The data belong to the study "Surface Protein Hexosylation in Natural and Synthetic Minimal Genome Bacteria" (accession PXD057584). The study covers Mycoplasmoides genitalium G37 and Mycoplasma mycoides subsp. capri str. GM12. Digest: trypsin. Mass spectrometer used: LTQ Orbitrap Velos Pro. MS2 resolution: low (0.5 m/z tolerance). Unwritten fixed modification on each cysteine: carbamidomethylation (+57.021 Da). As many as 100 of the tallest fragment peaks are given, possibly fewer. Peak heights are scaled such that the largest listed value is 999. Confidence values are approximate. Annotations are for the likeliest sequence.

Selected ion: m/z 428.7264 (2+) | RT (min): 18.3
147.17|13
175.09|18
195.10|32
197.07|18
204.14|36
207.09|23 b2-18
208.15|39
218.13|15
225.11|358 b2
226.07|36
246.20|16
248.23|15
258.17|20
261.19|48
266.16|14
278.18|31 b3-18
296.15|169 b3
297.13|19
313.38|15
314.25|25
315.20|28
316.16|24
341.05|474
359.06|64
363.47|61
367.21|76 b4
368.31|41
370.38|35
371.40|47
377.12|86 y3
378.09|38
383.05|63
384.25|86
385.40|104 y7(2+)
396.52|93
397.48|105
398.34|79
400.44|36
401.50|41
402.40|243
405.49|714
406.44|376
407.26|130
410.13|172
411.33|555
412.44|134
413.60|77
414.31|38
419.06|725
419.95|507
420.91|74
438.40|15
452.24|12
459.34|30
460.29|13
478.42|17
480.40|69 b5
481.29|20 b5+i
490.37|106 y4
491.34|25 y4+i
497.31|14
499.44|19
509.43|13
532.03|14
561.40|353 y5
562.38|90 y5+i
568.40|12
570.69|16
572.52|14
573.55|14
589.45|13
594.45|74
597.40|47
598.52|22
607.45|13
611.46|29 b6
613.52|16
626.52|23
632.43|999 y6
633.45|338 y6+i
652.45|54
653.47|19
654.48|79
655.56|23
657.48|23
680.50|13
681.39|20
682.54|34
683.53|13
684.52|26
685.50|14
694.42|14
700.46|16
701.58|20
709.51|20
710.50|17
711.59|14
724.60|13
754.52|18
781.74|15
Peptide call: SHAAIMAR [99%]
Monoisotopic mass: 855.4385 Da
Error: -0.3 ppm
Matched intensity: 31%
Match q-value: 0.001
Neutral mass: 855.438 Da
Specificity: one end was not made by the enzyme